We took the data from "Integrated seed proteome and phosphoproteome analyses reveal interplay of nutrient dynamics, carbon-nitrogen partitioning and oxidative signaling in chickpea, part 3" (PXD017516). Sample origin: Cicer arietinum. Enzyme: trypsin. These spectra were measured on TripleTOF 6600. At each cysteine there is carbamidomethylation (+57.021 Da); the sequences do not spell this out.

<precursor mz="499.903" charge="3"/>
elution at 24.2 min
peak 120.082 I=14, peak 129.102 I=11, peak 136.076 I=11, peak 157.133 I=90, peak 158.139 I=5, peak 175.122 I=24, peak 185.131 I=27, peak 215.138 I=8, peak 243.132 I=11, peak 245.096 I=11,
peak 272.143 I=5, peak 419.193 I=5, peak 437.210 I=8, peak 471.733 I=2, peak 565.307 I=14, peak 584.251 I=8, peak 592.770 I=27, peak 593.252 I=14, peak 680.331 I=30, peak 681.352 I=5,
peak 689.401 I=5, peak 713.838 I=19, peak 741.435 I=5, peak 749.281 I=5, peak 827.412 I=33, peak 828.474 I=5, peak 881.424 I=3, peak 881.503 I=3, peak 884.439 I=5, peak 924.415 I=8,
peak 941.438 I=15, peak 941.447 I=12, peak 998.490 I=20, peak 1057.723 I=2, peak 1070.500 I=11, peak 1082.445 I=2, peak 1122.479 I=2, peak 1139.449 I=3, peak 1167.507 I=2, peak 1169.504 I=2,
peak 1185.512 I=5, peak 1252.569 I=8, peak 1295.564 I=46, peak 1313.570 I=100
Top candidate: ALENENFDKFDR
Match probability: 0.99
Alternatives: none
PTMs: none | Matched intensity: 71% | Protein: 2,3-bisphosphoglycerate-independent phosphoglycerate mutase (LOC101512802, A0A1S2XPP7) | Location: 296-307 | Organism: Cicer arietinum | Observed mass: 1496.687 Da
Interpreted peaks: 120.082 is immonium F; 157.133 is a2+; 185.131 is b2+; 215.138 is LE-CO internal; 243.132 is LE internal; 437.210 is y3+; 565.307 is y4+; 584.251 is y9-NH3++; 592.770 is y9++; 680.331 is y5+; 713.838 is y11++; 827.412 is y6+; 924.415 is y7-NH3+; 941.447 is y7+; 1070.500 is y8+; 1167.507 is y9-NH3+; 1295.564 is y10-H2O+; 1313.570 is y10+